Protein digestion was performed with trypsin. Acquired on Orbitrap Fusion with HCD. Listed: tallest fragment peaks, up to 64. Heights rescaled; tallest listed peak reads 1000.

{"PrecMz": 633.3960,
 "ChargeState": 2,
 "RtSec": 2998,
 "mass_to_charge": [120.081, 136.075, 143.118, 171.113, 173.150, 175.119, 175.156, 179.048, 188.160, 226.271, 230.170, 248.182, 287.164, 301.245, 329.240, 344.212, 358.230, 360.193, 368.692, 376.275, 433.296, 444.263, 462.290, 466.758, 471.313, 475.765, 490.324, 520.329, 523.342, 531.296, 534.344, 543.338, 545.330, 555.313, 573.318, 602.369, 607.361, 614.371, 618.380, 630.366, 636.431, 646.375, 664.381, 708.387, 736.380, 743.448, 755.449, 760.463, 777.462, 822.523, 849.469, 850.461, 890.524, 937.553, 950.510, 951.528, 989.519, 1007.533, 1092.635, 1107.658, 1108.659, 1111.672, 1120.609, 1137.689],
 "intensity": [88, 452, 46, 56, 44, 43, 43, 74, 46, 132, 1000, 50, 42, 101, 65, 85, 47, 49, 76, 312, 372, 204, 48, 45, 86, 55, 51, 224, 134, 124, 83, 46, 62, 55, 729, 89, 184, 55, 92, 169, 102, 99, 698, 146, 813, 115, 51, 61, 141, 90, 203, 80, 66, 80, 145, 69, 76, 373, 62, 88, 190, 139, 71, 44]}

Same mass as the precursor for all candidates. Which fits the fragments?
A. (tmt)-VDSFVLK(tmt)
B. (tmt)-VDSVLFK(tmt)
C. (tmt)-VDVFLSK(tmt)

Best fit: B

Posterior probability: 0.99
Fragment matches: cleaved tag 230.17, y1+ 376.28, b2+ 444.26, b4+ 630.37, y2+ 523.34, b3+ 531.30, b5+ 743.45, y3+ 636.43, a1+ 301.25, y5+ 822.52, a4+ 602.37, imm F 120.08, y6+ 937.55, b6+ 890.52, b1+ 329.24